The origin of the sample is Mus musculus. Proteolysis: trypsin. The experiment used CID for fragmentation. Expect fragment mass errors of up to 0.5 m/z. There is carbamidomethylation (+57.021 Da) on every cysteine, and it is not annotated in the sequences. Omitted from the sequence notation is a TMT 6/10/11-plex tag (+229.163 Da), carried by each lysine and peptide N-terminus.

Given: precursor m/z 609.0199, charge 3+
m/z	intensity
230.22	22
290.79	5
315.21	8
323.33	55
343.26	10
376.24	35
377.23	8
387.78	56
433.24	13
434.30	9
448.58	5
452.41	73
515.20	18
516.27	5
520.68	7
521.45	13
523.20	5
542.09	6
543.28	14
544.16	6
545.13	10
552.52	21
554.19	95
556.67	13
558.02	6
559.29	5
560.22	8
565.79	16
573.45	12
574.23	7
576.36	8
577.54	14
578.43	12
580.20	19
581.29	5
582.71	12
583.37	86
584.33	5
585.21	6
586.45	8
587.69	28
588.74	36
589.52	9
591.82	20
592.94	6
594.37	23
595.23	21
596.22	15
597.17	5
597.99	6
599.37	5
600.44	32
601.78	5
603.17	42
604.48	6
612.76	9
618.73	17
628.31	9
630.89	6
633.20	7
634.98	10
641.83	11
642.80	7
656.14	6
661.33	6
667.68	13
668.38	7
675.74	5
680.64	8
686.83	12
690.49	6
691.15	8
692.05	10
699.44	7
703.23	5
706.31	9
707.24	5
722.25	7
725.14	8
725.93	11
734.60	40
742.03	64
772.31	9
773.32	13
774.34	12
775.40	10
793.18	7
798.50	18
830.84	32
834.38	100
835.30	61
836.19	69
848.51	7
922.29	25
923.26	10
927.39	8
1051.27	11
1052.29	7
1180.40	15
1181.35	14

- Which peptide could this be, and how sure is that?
  LTVYSEEELRK [very strong]

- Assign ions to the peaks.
  376.24	y1
323.33	y3(2+)
387.78	y4(2+)
452.41	y5(2+)
560.22	y7(2+)
641.83	y8(2+)
742.03	y10(2+)
343.26	b1
543.28	b3
706.31	b4
1180.40	b8
315.21	a1
603.17	parent-H2O(3+)
377.23	y1 M+1
544.16	b3 M+1
707.24	b4 M+1
1181.35	b8 M+1

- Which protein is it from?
  Pericentriolar material 1 protein (Pcm1, Q9R0L6), residues 1974 to 1984.

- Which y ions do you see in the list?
  y1, y3, y4, y5, y7, y8 and y10.